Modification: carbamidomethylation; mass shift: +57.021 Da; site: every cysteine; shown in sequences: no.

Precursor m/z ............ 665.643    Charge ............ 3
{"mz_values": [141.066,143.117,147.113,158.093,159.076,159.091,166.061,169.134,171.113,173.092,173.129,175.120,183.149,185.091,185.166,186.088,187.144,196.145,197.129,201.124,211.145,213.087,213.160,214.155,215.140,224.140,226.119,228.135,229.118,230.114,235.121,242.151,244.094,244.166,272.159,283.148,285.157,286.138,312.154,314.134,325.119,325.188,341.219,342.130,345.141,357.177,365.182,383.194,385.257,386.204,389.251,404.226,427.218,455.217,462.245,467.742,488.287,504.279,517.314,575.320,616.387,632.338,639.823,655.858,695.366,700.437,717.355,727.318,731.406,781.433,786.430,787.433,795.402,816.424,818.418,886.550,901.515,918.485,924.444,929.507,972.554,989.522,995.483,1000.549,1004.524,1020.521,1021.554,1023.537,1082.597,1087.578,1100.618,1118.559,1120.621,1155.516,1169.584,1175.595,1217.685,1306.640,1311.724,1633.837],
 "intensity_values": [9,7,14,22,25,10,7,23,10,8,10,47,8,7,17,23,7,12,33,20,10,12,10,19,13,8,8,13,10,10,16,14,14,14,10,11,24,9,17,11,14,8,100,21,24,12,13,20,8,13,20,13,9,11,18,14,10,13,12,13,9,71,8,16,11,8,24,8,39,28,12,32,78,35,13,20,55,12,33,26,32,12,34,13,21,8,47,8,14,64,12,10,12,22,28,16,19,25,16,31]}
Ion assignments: 795.402: y7, 632.338: y6, 175.120: y1, 995.483: y9, 924.444: y8, 345.141: GADT internal, 285.157: b3, 186.088: b2, 1155.516: y10, 158.093: a2, 342.130: PDE internal, 389.251: y3, 244.094: GAD internal, 504.279: y4, 575.320: y5, 386.204: b4, 455.217: PDEI internal, 314.134: TPD internal, 272.159: AVT internal
Best match: NAVTPDEICAEYGADTLR (secure)
Calculated monoisotopic mass: 1993.9051 Da
Cleavages seen: 12 of 17
Taxon: Streptomyces rimosus
Residues the ladder does not order: N1-A2, P5-I8, T16-L17

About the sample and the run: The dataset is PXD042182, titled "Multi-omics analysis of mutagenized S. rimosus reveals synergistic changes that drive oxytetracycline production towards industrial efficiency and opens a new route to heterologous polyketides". The sample originates from Streptomyces rimosus subsp. rimosus. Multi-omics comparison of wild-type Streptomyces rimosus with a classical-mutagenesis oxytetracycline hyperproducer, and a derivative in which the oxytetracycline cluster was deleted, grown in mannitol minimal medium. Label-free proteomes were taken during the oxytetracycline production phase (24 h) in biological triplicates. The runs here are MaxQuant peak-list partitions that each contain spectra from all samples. Experimental condition: material: cells. Digestion of the proteins employed trypsin. Instrument of acquisition: Q Exactive HF. Fragment peaks have been charge-reduced to 1+ wherever their charge could be determined.